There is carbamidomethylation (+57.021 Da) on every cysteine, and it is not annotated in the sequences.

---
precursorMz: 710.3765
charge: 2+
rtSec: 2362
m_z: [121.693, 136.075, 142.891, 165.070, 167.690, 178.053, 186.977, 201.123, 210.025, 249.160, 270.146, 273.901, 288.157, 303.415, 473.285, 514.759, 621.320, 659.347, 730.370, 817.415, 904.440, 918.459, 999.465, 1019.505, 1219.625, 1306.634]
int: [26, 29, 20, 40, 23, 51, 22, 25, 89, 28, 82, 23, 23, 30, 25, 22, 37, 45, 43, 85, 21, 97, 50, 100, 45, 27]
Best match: ISSLTTSAGEAGLGR
Conf.: 99%
PTMs: none
Molecular formula: C58H102N18O23
Monoisotopic mass: 1418.7365 Da
Precursor mass error: +1.4 ppm
Intensity explained: 54%
Bonds covered: 9 of 14
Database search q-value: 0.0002
Precursor neutral mass: 1418.738 Da
Marked peaks: 201.123 b2; 270.146 b3-H2O; 288.157 b3; 473.285 y5; 659.347 y7; 730.370 y8; 817.415 y9; 918.459 y10; 1019.505 y11; 1219.625 y13; 1306.634 y14

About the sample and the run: Proteins were proteolysed with trypsin. MS2 spectra: HCD, acquired on Q Exactive.